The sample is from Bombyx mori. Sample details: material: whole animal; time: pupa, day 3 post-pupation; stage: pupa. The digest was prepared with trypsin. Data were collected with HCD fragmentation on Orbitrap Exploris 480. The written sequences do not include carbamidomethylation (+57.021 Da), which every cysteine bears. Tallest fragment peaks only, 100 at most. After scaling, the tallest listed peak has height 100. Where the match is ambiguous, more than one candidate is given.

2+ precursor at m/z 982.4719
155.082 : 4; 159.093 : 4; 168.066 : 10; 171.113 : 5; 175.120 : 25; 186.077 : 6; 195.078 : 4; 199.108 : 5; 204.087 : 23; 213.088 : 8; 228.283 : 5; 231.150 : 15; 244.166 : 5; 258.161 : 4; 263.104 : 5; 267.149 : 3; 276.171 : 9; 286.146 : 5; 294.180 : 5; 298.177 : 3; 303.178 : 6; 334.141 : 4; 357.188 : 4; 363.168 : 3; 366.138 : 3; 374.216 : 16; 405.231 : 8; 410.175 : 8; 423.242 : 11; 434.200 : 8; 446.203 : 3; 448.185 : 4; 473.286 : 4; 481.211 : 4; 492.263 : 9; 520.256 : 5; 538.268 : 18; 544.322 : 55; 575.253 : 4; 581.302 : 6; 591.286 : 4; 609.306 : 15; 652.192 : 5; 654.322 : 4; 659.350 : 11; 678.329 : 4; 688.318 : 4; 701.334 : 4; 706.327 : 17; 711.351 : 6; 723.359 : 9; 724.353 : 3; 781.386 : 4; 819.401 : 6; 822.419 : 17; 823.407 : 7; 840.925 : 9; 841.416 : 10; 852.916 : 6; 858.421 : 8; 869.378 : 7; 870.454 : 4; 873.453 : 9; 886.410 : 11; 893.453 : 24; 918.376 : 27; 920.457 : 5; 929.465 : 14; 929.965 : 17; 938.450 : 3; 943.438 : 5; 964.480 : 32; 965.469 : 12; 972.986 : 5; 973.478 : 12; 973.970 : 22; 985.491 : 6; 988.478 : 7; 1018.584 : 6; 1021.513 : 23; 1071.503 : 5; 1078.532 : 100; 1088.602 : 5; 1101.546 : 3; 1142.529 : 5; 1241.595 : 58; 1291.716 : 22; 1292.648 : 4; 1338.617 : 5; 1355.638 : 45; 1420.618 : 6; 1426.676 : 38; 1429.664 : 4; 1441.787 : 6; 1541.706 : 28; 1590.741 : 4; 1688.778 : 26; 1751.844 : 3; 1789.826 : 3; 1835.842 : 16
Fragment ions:
175.120  y1
303.178  y2
374.216  y3
473.286  y4
544.322  y5
659.350  y6
822.419  y7
893.453  y8
964.480  y9
1021.513  y10
1078.532  y11
1241.595  y12
1355.638  y13
678.329  y13^2
1426.676  y14
1541.706  y15
1688.778  y16
1835.842  y17
276.171  b2
423.242  b3
538.268  b4
609.306  b5
723.359  b6
886.410  b7
943.438  b8
1071.503  b10
1142.529  b11
1420.618  b13
1590.741  b15
1789.826  b17
357.188  y3-NH3
1338.617  y13-NH3
258.161  b2-H2O
405.231  b3-H2O
520.256  b4-H2O
591.286  b5-H2O
706.327  b6-NH3
869.378  b7-NH3
858.421  a7
973.478  parent-H2O^2
973.970  parent-NH3^2
171.113  int(AV)
263.104  int(FD)
334.141  int(FDA)
363.168  int(GAAY)
410.175  int(FFD)
448.185  int(FDAN)
481.211  int(FFDA)
Peptide: KFFDANYGGAAYDAVAQR, 0.99
PTMs: none; Precursor mass error: +3.5 ppm; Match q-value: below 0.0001; Protein match: Microtubule-associated protein RP/EB family member 1 (693103, A0A8R2DNP2); Organism: Bombyx mori; Precursor neutral mass: 1962.929 Da; Order not shown by the fragments: none